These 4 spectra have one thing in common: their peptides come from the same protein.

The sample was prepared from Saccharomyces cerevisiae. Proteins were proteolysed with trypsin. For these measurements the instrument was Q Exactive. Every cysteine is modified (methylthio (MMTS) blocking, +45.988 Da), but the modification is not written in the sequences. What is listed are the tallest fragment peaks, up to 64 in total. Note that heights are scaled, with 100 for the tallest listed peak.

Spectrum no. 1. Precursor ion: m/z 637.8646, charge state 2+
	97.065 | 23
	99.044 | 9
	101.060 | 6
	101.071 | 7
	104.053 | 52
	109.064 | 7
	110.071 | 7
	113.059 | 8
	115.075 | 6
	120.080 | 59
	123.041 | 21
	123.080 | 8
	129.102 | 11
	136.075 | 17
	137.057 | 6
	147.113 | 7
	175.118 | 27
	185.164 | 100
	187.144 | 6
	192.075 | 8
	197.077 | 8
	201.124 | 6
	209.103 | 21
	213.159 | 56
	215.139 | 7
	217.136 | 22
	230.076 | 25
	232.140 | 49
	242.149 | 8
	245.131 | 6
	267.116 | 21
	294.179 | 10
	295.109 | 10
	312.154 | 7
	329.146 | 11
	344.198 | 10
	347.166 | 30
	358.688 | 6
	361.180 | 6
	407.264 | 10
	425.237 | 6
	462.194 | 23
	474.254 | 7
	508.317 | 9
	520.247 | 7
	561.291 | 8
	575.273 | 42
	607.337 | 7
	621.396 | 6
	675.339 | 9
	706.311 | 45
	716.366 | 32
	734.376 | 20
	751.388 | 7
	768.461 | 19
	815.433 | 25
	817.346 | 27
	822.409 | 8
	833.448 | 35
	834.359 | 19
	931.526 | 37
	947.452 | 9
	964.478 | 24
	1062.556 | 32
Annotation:
| m/z | ion |
|---|---|
| 104.05 | Imm-M |
| 120.08 | Imm-F |
| 129.10 | y(1)-H2O |
| 136.08 | Imm-Y |
| 147.11 | y(1) |
| 185.16 | a(2) |
| 213.16 | b(2) |
| 294.18 | y(2) |
| 344.20 | b(3) |
| 407.26 | y(3) |
| 508.32 | y(4) |
| 621.40 | y(5) |
| 768.46 | y(6) |
| 931.53 | y(7) |
| 1062.56 | y(8) |
Putative IDs:
1. VLMYFLTLFK - 99%
Likely also present: AHPDVLTVMLQMLDDGR (3+, m/z 637.66): y(1) 175.12, b(2) 209.10, y(2) 232.14, y(3) 347.17, y(4) 462.19, b(5) 520.25, y(5) 575.27, b(7) 734.38, b(8) 833.45, y(8) 947.45

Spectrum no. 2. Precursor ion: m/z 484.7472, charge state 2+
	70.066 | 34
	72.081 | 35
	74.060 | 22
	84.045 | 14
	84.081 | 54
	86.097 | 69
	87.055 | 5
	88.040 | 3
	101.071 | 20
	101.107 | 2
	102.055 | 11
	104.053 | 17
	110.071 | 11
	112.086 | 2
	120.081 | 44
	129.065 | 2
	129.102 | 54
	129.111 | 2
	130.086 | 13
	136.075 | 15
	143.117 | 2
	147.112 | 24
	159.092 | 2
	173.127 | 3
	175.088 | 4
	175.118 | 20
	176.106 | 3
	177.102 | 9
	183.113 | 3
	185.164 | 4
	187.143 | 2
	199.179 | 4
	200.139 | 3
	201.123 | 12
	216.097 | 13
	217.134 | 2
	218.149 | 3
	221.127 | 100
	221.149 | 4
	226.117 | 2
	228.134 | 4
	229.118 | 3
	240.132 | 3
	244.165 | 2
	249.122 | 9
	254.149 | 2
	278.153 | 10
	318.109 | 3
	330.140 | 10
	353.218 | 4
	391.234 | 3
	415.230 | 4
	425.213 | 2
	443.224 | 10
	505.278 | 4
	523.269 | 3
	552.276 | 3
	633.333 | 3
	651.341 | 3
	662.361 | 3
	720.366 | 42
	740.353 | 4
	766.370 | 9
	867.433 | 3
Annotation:
| m/z | ion |
|---|---|
| 74.06 | a(1) |
| 84.05 | Imm-Q-NH3 |
| 84.08 | Imm-K-NH3 |
| 86.10 | Imm-L/I |
| 87.06 | Imm-N |
| 101.07 | Imm-Q |
| 101.11 | Imm-K |
| 104.05 | Imm-M |
| 120.08 | Imm-F |
| 129.10 | y(1)-H2O |
| 130.09 | y(1)-NH3 |
| 147.11 | y(1) |
| 200.14 | internal-NL-CO |
| 216.10 | internal-SQ |
| 221.13 | a(2) |
| 228.13 | internal-NL |
| 249.12 | b(2) |
| 278.15 | y(2) |
| 330.14 | internal-SQN |
| 391.23 | y(3) |
| 425.21 | y(7)-H2O^2 |
| 443.22 | internal-SQNL |
| 505.28 | y(4) |
| 633.33 | y(5) |
| 720.37 | y(6) |
| 867.43 | y(7) |
Putative IDs:
1. TFSQNLMK - 99%
Likely also present: MADVTFER (2+, m/z 484.73): y(1) 175.12, b(3) 318.11, y(4) 552.28, y(5) 651.34, y(6) 766.37

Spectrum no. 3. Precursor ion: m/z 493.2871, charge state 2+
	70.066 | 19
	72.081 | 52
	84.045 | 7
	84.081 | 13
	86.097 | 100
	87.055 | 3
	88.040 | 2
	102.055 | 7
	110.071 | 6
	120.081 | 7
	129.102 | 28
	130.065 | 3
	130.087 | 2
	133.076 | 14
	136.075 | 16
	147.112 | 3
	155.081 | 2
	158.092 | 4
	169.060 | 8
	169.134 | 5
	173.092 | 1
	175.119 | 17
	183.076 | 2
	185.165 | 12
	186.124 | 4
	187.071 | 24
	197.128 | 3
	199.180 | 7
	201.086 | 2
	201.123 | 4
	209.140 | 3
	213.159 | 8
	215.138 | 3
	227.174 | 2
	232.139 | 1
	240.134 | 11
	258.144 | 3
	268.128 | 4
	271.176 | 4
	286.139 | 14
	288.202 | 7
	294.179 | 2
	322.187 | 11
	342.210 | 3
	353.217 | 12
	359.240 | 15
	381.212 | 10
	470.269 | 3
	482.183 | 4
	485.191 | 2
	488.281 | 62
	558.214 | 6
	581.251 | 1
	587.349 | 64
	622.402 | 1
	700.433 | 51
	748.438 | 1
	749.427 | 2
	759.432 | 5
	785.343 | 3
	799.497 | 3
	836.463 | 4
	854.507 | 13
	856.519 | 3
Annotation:
| m/z | ion |
|---|---|
| 72.08 | Imm-V |
| 84.05 | Imm-E-H2O |
| 86.10 | Imm-L/I |
| 102.06 | a(1) |
| 158.09 | y(1)-NH3 |
| 169.06 | b(2)-H2O |
| 173.09 | internal-EA-CO |
| 175.12 | y(1) |
| 183.08 | internal-EA-H2O |
| 185.17 | internal-VL-CO |
| 187.07 | b(2) |
| 201.09 | internal-EA |
| 213.16 | internal-VL |
| 258.14 | a(3) |
| 268.13 | b(3)-H2O |
| 271.18 | y(2)-NH3 |
| 286.14 | b(3) |
| 288.20 | y(2) |
| 294.18 | y(5)^2 |
| 342.21 | y(3)-NH3 |
| 359.24 | y(3) |
| 381.21 | b(4)-H2O |
| 470.27 | y(4)-H2O |
| 488.28 | y(4) |
| 587.35 | y(5) |
| 700.43 | y(6) |
| 799.50 | y(7) |
| 856.52 | y(8) |
Putative IDs:
1. EGVLVEALR - 99%

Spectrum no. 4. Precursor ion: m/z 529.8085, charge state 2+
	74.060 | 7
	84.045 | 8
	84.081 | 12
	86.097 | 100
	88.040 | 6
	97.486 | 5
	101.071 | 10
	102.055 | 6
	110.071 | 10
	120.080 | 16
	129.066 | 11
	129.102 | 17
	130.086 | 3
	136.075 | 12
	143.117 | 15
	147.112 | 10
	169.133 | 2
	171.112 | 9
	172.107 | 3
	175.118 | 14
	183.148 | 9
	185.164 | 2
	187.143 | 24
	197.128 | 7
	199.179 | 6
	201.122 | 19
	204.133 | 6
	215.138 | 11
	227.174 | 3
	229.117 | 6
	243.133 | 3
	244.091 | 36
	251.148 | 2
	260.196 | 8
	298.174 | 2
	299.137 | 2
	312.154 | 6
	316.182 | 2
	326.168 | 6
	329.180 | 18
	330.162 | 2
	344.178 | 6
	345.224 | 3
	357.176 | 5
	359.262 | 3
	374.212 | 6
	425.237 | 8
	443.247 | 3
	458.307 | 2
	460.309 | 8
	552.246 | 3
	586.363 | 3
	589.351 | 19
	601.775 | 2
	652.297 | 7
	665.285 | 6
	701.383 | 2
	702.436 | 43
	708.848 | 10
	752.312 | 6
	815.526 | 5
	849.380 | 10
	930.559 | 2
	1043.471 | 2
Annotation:
| m/z | ion |
|---|---|
| 74.06 | Imm-T |
| 84.05 | Imm-E-H2O |
| 84.08 | Imm-K-NH3 |
| 86.10 | Imm-L/I |
| 88.04 | Imm-D |
| 101.07 | a(2) |
| 102.06 | Imm-E |
| 129.07 | b(2) |
| 129.10 | y(1)-H2O |
| 130.09 | y(1)-NH3 |
| 147.11 | y(1) |
| 199.18 | internal-II-CO |
| 201.12 | internal-TV |
| 215.14 | internal-IE-CO |
| 227.17 | internal-II |
| 229.12 | internal-DI |
| 243.13 | internal-IE |
| 244.09 | b(3) |
| 260.20 | y(2) |
| 312.15 | internal-ETV-H2O |
| 326.17 | internal-IET-H2O |
| 329.18 | a(4) |
| 330.16 | internal-ETV |
| 344.18 | internal-IET |
| 357.18 | b(4) |
| 359.26 | y(3) |
| 443.25 | internal-IETV |
| 460.31 | y(4) |
| 589.35 | y(5) |
| 702.44 | y(6) |
| 815.53 | y(7) |
| 930.56 | y(8) |
Putative IDs:
1. AGDIIETVLK - 99%

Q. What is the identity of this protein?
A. Midasin (MDN1, Q12019).